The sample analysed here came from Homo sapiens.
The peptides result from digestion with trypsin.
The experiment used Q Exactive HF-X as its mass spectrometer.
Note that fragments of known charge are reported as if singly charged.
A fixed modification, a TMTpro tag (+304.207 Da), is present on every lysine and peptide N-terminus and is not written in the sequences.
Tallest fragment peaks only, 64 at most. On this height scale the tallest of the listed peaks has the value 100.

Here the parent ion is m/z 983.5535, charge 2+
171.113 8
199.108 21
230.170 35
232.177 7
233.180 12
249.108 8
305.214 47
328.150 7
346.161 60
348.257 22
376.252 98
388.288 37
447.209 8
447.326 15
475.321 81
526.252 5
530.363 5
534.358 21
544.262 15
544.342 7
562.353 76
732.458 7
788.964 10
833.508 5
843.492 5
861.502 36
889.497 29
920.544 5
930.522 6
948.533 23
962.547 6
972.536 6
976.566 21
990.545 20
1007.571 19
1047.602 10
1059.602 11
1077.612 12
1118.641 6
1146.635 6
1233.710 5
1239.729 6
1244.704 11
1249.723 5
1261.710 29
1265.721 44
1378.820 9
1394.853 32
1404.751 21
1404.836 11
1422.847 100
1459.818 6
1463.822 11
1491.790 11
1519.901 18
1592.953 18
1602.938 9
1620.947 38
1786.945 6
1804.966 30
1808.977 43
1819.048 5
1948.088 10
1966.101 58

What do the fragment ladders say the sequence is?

The neutral mass calculated from the precursor m/z 983.5535 and charge 2+ is 1965.092 Da.

y ladder (C-terminus first), start = water + proton (19.018):
y2 249.108: +230.090 = perhaps E + T, or M + V (order unknown)
y3 346.161: +97.053 = P
y4 447.209: +101.048 = T
y5 544.262: +97.053 = P
y6 976.566: +432.304 = K(+304.21)
y7 1077.612: +101.046 = T
y ion 1404.751: +327.139 = an unread stretch
y ion 1491.790: +87.039 = S
Last y -> MH+ (whole peptide): 474.31 = perhaps A + V, or G + L/I, after taking off the terminal +304.21 (order unknown)

The b series goes from the N-terminus, and its starting value is a proton (1.007):
b1 376.252: +375.245 = A with the terminal +304.21
b2 475.321: +99.069 = V
b3 562.353: +87.032 = S
b ion 889.497: +327.144 = an unread stretch
b ion 990.545: +101.048 = T
b ion 1422.847: +432.302 = K(+304.21)
b ion 1519.901: +97.054 = P
b ion 1620.947: +101.046 = T
b ion 1819.048: +198.101 = perhaps P + T (order unknown)
Gap from the last b ion to MH+ - H2O: 129.04 = E

b 1819.048 plus y 249.108 differs from the neutral mass plus two protons by 101.05 = T

Together the steps give AVS[327.144 Da]TKPTPTE, with each open stretch written as its mass.

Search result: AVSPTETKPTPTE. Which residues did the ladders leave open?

327.144 = PTE (calculated 327.143)
Its calculated mass is 1965.092 Da, and the precursor gives 1965.092.

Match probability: 99%
Peak identities: 171.113 internal-PT-CO, 199.108 internal-PT, 249.108 y2, 305.214 intact tag, 328.150 y3-H2O, 346.161 y3, 348.257 a1, 376.252 b1, 447.209 y4, 447.326 a2, 475.321 b2, 526.252 y5-H2O, 530.363 internal-KP, 534.358 a3, 544.262 y5, 544.342 b3-H2O, 562.353 b3, 732.458 internal-TKPT, 861.502 a6, 889.497 b6, 962.547 a7, 972.536 b7-H2O, 976.566 y6, 990.545 b7, 1059.602 y7-H2O, 1077.612 y7, 1394.853 a8, 1404.751 y10, 1404.836 b8-H2O, 1422.847 b8, 1491.790 y11, 1519.901 b9, 1592.953 a10, 1602.938 b10-H2O, 1620.947 b10, 1819.048 b12, 1966.101 precursor